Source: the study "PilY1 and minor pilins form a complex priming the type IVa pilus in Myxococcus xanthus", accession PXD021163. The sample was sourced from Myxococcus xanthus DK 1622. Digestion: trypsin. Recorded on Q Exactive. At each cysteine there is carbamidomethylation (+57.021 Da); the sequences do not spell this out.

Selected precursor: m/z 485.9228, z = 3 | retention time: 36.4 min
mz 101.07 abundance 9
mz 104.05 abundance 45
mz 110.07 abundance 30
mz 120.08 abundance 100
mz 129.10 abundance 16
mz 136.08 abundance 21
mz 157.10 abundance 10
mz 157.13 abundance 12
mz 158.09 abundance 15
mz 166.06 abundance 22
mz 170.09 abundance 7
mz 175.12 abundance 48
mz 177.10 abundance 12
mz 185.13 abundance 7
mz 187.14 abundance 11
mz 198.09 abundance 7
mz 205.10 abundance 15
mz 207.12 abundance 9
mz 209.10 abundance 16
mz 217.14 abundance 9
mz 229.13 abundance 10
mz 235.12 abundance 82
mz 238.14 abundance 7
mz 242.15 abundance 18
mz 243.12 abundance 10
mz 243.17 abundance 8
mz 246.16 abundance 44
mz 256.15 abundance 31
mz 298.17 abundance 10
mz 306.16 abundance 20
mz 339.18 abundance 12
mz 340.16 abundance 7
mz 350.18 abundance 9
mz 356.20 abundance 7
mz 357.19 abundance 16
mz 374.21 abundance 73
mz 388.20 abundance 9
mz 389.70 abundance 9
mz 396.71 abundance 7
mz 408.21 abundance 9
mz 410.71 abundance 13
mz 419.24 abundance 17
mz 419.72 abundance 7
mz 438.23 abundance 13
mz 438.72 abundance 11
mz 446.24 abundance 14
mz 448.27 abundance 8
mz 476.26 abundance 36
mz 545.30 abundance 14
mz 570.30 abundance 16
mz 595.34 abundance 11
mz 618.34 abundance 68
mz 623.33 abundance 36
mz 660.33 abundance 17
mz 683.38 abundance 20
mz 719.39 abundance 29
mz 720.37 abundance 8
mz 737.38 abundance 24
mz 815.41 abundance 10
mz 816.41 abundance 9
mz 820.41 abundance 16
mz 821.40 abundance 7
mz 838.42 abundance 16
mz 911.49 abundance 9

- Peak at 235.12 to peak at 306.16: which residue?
  The spacing of 71.04 matches alanine (A), whose residue mass is 71.04.

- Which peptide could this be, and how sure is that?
  PHALGFNTMLQAR
Estimated confidence: confident, 99%
Other candidates: none in contention

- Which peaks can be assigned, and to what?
  175.12 (y(1)); 246.16 (y(2)); 374.21 (y(3)); 618.34 (y(5)); 719.39 (y(6)); 235.12 (b(2)); 306.16 (b(3)); 419.24 (b(4)); 476.26 (b(5)); 623.33 (b(6)); 737.38 (b(7)); 838.42 (b(8)); 419.72 (b(8)²⁺); 158.09 (y(1)-NH3); 229.13 (y(2)-NH3); 356.20 (y(3)-H2O); 357.19 (y(3)-NH3); 815.41 (y(7)-H2O); 816.41 (y(7)-NH3); 408.21 (y(7)-H2O²⁺); 820.41 (b(8)-H2O); 821.40 (b(8)-NH3); 410.71 (b(8)-H2O²⁺); 207.12 (a(2)); 448.27 (a(5)); 157.13 (int. AL-CO); 177.10 (int. GF-CO); 185.13 (int. AL); 205.10 (int. GF); 209.10 (int. HA); 242.15 (int. LQ); 101.07 (immonium Q); 104.05 (immonium M); 110.07 (immonium H); 120.08 (immonium F)

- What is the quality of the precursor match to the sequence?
  The m/z calculates to 485.9224, so the error is +0.9 ppm.

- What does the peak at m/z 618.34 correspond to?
  m/z 618.34 is y(5): the last 5 residues (MLQAR), charge 1+.